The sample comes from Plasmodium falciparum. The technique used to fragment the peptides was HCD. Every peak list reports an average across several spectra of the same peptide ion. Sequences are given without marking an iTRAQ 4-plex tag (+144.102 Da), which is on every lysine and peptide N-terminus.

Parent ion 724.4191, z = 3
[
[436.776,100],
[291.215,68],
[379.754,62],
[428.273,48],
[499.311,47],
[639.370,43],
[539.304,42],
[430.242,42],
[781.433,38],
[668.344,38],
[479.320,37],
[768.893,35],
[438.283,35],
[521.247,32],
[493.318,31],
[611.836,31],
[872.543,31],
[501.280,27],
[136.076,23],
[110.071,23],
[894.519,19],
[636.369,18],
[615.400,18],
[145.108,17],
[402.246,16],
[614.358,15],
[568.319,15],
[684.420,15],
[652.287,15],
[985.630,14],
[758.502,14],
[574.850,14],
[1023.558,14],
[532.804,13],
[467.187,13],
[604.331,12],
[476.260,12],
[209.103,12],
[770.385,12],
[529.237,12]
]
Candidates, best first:
- LKIDNIYEIIEHNLR, near certain, 99%
Formula: C93[13C]6H163N25[15N]2O27
Fragment assignments: y3 at 402.246, y4 at 539.304, y5 at 668.344, y6 at 781.433, y7 at 894.519, y8 at 1023.558, b4 at 758.502, b4^2 at 379.754, b5 at 872.543, b5^2 at 436.776, b6 at 985.630, b6^2 at 493.318, b7^2 at 574.850, b8^2 at 639.370, imm H at 110.071, imm Y at 136.076, whole tag at 145.108